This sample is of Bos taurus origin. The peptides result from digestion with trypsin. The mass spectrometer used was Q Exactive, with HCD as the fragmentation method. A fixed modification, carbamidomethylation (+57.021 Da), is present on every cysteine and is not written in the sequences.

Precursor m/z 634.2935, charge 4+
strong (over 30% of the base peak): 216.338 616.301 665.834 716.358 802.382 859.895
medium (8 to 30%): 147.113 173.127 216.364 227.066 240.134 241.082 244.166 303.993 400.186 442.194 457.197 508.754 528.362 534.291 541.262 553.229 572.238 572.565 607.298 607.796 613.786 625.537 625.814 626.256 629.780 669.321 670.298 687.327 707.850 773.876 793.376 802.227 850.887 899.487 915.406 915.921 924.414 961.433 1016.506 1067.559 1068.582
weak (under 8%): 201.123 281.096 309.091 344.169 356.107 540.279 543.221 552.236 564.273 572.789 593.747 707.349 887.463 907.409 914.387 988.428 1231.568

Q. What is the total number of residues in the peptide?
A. Peptide length = 22 residues.

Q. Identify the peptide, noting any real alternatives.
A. QKSDVEEDGDTVSQEEDDRKPK
Probability: 99%
Close rivals: none

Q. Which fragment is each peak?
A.
147.113 → y1
173.127 → int(TV-28)
201.123 → int(TV)
240.134 → b2-17
244.166 → y2
344.169 → b6^2
442.194 → b4-17
457.197 → b8-18^2
508.754 → y8^2
528.362 → y4
540.279 → b5-18
541.262 → b5-17
543.221 → b10-18^2
564.273 → y9-17^2
572.789 → y9^2
593.747 → b11-18^2
607.298 → y10-18^2
607.796 → y10-18^2 iso1
616.301 → y10^2
665.834 → y11^2
669.321 → b6-18
670.298 → b6-17
687.327 → b6
707.349 → y12-18^2
707.850 → y12-17^2
716.358 → y12^2
773.876 → y13^2
793.376 → y14-18^2
802.382 → y14^2
850.887 → y15-18^2
859.895 → y15^2
887.463 → y7
915.406 → y16-18^2
924.414 → y16^2
988.428 → b9
1016.506 → y8